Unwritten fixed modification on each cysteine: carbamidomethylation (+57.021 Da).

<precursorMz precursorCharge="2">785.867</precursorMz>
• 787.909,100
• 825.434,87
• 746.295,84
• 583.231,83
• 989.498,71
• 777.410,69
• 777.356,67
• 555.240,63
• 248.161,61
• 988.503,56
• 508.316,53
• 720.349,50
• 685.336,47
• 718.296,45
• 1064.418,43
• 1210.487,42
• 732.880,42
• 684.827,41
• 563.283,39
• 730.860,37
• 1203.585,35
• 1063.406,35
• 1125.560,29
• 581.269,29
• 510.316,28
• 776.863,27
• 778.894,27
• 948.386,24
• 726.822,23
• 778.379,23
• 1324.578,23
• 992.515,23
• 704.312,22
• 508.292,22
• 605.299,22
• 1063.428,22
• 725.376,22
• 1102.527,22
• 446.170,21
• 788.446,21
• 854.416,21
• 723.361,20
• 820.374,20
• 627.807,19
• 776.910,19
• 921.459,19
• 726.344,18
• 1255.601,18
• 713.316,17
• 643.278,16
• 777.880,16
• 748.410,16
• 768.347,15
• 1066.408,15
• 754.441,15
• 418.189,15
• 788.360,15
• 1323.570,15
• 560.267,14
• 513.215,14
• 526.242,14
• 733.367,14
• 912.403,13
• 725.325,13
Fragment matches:
y2 248.16
y4 508.32
y7 825.43
y8 988.50
y9 1125.56
y9^2 563.28
y10^2 627.81
y11^2 684.83
y12^2 720.35
b4 446.17
b5 583.23
b6 746.30
b8 948.39
b10 1210.49
b11 1323.57
a5 555.24
a6 718.30
precursor-18^2 776.86
precursor-17^2 777.36
b11+i 1324.58
Candidate sequences:
1. MANEHYTTDFITK (99%)
Intensity explained: 45%; Cleavage: one end was not made by the enzyme; Order taken from the database: T12-K13

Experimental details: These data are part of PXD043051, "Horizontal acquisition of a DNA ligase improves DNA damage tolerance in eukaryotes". organism=Adineta vaga. Sample details: material: whole animal soluble protein extract. The enzyme used for digestion was trypsin. The peptides were measured on timsTOF Pro.